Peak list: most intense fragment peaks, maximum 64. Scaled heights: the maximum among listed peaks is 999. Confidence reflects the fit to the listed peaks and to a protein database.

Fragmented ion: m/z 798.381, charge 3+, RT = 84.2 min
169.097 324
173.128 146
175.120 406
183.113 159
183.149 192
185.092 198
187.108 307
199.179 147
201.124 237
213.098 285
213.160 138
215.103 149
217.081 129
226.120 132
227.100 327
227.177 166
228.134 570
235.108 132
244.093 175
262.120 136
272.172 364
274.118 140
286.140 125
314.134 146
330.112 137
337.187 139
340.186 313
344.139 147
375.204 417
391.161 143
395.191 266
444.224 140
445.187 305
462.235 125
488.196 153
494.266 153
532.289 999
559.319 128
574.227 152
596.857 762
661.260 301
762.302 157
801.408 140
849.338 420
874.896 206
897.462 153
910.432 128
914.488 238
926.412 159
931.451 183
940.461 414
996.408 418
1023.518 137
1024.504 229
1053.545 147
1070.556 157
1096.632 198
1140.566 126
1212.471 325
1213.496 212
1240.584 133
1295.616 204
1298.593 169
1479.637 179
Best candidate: LNFLSPELPAVSEFSTSETMGH (0.98)
Intensity explained: 32%
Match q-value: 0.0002
Protein's organism: Bos taurus
Peptide ends: one end was not made by the enzyme
Order not fixed by the main ion series: L1-N2, L4-E7, P9-V11, S12-E13, G21-H22
Annotated peaks:
- 213.098: y2
- 228.134: b2
- 314.134: SPE internal
- 340.186: PEL internal
- 344.139: y3
- 375.204: b3
- 445.187: y4
- 462.235: NFLS internal
- 574.227: y5
- 661.260: y6
- 762.302: y7
- 801.408: b7
- 849.338: y8
- 897.462: b8-17
- 914.488: b8
- 996.408: y9
- 1212.471: y11
- 1479.637: y14

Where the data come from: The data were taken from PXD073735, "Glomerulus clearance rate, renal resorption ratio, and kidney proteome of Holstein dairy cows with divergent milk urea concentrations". The sample was sourced from Bos taurus. Sample details: strain: German Holstein; material: kidney cortex and medulla; medium: total mixed ration, 15% crude protein. Protein cleavage by trypsin. Instrument of acquisition: Q Exactive HF.